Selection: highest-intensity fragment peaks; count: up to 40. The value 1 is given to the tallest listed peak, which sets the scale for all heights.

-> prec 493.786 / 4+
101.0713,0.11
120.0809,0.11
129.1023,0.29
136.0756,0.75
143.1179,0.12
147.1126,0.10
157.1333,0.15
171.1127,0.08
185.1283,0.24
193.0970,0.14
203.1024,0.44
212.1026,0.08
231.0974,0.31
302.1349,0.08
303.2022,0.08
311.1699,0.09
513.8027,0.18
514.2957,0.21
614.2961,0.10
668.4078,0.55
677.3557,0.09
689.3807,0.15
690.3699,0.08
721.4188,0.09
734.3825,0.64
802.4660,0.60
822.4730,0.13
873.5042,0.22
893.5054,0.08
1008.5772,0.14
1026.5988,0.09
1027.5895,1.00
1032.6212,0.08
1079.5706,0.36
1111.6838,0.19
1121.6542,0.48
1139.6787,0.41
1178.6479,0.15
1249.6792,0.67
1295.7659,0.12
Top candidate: KVKDGQLTVGLVGYPNVGK
P(correct): 0.90
Modified residues: none; Formula: C89H150N24O26; Calculated monoisotopic mass: 1971.1153 Da; Intensity explained: 40%; Bond coverage: 7 of 18; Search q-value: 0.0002; Precursor neutral mass: 1971.115 Da
Identified fragments:
101.0713,0.11 (Q immonium)
120.0809,0.11 (unassigned)
129.1023,0.29 (y1-H2O)
136.0756,0.75 (Y immonium)
143.1179,0.12 (unassigned)
147.1126,0.10 (y1)
157.1333,0.15 (unassigned)
171.1127,0.08 (unassigned)
185.1283,0.24 (unassigned)
193.0970,0.14 (unassigned)
203.1024,0.44 (unassigned)
212.1026,0.08 (unassigned)
231.0974,0.31 (unassigned)
302.1349,0.08 (unassigned)
303.2022,0.08 (y3)
311.1699,0.09 (internal-PNV)
513.8027,0.18 (b10++)
514.2957,0.21 (y5)
614.2961,0.10 (unassigned)
668.4078,0.55 (unassigned)
677.3557,0.09 (y6)
689.3807,0.15 (unassigned)
690.3699,0.08 (unassigned)
721.4188,0.09 (unassigned)
734.3825,0.64 (y7)
802.4660,0.60 (unassigned)
822.4730,0.13 (unassigned)
873.5042,0.22 (unassigned)
893.5054,0.08 (unassigned)
1008.5772,0.14 (b10-H2O)
1026.5988,0.09 (b10)
1027.5895,1.00 (unassigned)
1032.6212,0.08 (unassigned)
1079.5706,0.36 (unassigned)
1111.6838,0.19 (a11)
1121.6542,0.48 (b11-H2O)
1139.6787,0.41 (b11)
1178.6479,0.15 (unassigned)
1249.6792,0.67 (unassigned)
1295.7659,0.12 (b13)

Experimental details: The sample is from Homo sapiens. Experimental condition: strain: HCT116; material: cells; treatment: DSP crosslinking; extract: immunoprecipitation, on-bead tryptic digest. Digestion was done with trypsin. What were the spectra measured on? Q Exactive Plus. Processing: isotope clusters collapsed and converted to charge 1; other peaks left as measured.